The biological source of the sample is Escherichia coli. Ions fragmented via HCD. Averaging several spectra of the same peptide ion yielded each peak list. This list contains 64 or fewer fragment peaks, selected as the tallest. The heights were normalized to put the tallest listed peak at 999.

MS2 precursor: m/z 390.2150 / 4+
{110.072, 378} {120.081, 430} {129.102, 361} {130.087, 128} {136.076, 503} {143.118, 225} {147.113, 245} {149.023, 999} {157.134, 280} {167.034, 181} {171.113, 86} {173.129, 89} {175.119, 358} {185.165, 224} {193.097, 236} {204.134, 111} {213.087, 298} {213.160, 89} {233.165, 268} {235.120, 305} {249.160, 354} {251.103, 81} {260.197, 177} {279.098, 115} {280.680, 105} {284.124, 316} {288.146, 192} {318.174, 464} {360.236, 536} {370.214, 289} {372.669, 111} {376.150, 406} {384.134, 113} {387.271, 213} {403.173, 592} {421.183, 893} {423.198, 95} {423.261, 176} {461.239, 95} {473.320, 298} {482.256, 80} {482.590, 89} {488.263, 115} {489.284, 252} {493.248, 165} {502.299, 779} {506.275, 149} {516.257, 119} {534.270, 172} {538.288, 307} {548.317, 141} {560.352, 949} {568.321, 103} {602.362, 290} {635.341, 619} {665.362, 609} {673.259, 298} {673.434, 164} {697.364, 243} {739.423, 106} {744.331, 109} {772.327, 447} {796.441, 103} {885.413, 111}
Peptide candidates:
1. LGYEHADVLSLGKR | secure
PTMs: none
Calculated mass: 1556.8311 Da
Matched intensity: 23%
Bonds covered: 8 of 13
Protein: Acetyltransferase YpeA (ypeA, P76539)
Taxon: Escherichia coli
Peaks accounted for:
175.119	y1 +R
360.236	y3 +GK
473.320	y4 +L
560.352	y5 +S
280.680	y5++
673.434	y6 +L
548.317	y10++
482.256	y13+++ +GYE
171.113	b2 +LG
885.413	b8
143.118	a2
423.198	int HADV
110.072	Imm-H
136.076	Imm-Y
482.590	y13+++ isotope